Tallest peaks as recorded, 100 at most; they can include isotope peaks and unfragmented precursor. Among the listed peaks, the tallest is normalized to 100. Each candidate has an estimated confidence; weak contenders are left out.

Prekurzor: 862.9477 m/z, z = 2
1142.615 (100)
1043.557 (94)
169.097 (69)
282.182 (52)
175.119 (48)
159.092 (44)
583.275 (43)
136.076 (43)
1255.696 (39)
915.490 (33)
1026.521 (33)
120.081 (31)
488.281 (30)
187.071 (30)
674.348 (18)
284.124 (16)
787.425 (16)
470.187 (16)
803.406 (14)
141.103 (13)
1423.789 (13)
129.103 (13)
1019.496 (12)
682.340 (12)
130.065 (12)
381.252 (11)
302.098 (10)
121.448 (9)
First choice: DADPALVQQLADEIAR
Confidence: 99%
Calculated monoisotopic mass: 1723.8741 Da
Mass error: +3.9 ppm
Explained intensity: 80%
Bonds covered: 10 of 15
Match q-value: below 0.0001
Observed mass: 1723.881 Da
Order not fixed by the main ion series: D1-A2, P4-A5, A11-D12, E13-A15
Labelled peaks:
y(10)	1142.615
y(9)	1043.557
int PA	169.097
int PAL	282.182
y(1)	175.119
b(6)	583.275
y(11)	1255.696
y(8)	915.490
y(9)-NH3	1026.521
y(4)	488.281
b(2)	187.071
y(6)	674.348
int ADP	284.124
y(7)	787.425
b(5)	470.187
int PA-CO	141.103
y(13)	1423.789
b(7)	682.340
int PALV	381.252
b(3)	302.098

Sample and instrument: Sample origin: Microbacterium sp. Experimental condition: strain: HG3. Proteins were subjected to digestion with trypsin. Measurements were performed with Q Exactive HF as the instrument.